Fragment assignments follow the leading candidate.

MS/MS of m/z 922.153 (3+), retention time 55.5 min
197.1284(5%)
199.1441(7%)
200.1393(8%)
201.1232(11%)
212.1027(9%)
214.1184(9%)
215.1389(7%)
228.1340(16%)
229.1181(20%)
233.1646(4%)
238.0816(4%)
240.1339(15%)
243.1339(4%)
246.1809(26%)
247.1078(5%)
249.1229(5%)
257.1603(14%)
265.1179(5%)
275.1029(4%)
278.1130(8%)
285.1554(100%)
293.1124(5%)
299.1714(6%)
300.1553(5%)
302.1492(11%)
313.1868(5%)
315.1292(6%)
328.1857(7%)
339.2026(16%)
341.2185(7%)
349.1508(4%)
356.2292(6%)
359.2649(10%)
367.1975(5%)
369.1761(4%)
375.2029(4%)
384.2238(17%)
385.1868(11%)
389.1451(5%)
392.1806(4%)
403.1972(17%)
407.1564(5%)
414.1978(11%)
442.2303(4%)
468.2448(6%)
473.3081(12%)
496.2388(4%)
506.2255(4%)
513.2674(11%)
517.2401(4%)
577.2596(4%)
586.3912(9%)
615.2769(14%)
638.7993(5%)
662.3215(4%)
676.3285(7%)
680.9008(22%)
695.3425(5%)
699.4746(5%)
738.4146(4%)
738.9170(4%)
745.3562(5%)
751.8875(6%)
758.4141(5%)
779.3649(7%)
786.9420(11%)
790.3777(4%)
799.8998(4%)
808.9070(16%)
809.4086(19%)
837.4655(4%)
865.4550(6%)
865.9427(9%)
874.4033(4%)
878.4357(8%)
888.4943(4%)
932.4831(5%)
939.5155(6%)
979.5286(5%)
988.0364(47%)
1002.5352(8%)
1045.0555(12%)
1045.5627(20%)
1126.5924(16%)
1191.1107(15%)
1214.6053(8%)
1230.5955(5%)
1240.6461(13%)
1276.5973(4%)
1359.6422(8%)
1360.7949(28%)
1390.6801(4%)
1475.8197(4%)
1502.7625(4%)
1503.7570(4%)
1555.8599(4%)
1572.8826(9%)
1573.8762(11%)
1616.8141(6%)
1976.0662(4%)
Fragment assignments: [(246.1809, "y2"), (359.2649, "y3"), (473.3081, "y4"), (586.3912, "y5"), (699.4746, "y6"), (1360.7949, "y11"), (680.9008, "y11^2"), (1475.8197, "y12"), (738.4146, "y12^2"), (1572.8826, "y13"), (786.9420, "y13^2"), (837.4655, "y14^2"), (939.5155, "y16^2"), (988.0364, "y17^2"), (1045.0555, "y18^2"), (1126.5924, "y19^2"), (1191.1107, "y20^2"), (1240.6461, "y21^2"), (285.1554, "b3"), (384.2238, "b4"), (513.2674, "b5"), (676.3285, "b6"), (790.3777, "b7"), (1555.8599, "y13-17"), (979.5286, "y17-17^2"), (367.1975, "b4-17"), (496.2388, "b5-17"), (257.1603, "a3"), (356.2292, "a4"), (199.1441, "int(VV)"), (200.1393, "int(LN-28)"), (201.1232, "int(VE-28)"), (212.1027, "int(NP)"), (214.1184, "int(NV)"), (215.1389, "int(EI-28)"), (228.1340, "int(LN)"), (229.1181, "int(VE)"), (243.1339, "int(EI)"), (249.1229, "int(FT)"), (265.1179, "int(EY-28)"), (275.1029, "int(EY-18)"), (278.1130, "int(YN)"), (293.1124, "int(EY)"), (302.1492, "int(PGF)"), (313.1868, "int(NVV)"), (328.1857, "int(VVE)"), (341.2185, "int(ILN)"), (389.1451, "int(EYN-18)"), (392.1806, "int(VEY)"), (403.1972, "int(PGFT)"), (407.1564, "int(EYN)"), (442.2303, "int(NVVE)"), (506.2255, "int(VEYN)"), (615.2769, "int(PGFTPN[+0.9840])"), (738.9170, "y12^2 13C"), (1045.5627, "y18^2 13C"), (1573.8762, "y13 13C")]
Assignment: ANVVEYNPGFTPN[+0.9840]NRYVEILNIVK [98%]
Formula: C126H194N32O38 | Monoisotopic mass: 2763.4232 Da | Explained intensity: 70% | Backbone bonds with an ion: 15 of 23 | Protein match: Caffeyl-CoA reductase-Etf complex subunit CarE (etfA, C7G573) | Position in protein: 193-216 | Residues whose order the peaks leave open: A1-V3, G9-F10, N14-E18, V23-K24

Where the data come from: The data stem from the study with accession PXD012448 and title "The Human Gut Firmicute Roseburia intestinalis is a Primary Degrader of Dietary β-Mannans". Sampled organism(s): Roseburia intestinalis L1-82. Sample details: strain: L1-82; genome: PRJNA30005; medium: YCFA with 0.5% glucose; time: mid-exponential phase. Proteins were digested with trypsin. Measured on Q Exactive (HCD).